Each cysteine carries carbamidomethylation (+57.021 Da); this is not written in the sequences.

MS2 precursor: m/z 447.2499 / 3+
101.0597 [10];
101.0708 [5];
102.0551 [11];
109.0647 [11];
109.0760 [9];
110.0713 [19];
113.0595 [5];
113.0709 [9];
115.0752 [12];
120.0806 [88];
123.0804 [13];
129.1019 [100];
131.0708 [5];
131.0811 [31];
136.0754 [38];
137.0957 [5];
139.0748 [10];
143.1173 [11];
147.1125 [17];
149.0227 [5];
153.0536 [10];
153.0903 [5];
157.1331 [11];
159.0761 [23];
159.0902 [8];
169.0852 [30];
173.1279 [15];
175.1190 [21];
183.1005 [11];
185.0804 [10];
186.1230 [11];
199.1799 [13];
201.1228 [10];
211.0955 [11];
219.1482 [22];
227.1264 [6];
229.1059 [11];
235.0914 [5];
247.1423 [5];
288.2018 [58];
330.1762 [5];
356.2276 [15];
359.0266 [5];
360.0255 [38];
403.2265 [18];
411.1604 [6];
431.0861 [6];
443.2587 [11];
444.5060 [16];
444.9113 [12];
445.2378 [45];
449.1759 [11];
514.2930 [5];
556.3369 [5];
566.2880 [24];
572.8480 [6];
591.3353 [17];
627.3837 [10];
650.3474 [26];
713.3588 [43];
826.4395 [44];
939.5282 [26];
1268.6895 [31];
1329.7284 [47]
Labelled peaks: 175.1190 [y1 +R], 288.2018 [y2 +L], 403.2265 [y3 +D], 566.2880 [y4 +Y], 713.3588 [y5 +F], 826.4395 [y6 +I], 939.5282 [y7 +L], 591.3353 [y10 2+ +GGK], 1268.6895 [y11 +S], 159.0761 [b2 +AS], 514.2930 [b6], 627.3837 [b7 +I], 131.0811 [a2], 186.1230 [internal-GK], 330.1762 [internal-SGGK], 356.2276 [internal-GGKL], 120.0806 [imm. F], 136.0754 [imm. Y]
Interpretation: ASGGKLIFYDLR
P(correct): 99%
PTMs: none; Chemical formula: C62H98N16O17; Theoretical neutral mass: 1338.7296 Da; Matched intensity: 43%; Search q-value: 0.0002; Order not fixed by the main ion series: G3-K5

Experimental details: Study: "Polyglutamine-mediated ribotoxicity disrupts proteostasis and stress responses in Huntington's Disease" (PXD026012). The study's record names Homo sapiens and Mus musculus. Recorded for this sample: method: HCD, Orbitrap MS/MS peak list (MaxQuant). Protein cleavage by trypsin. The software merged each recognised isotope cluster into one peak at charge 1.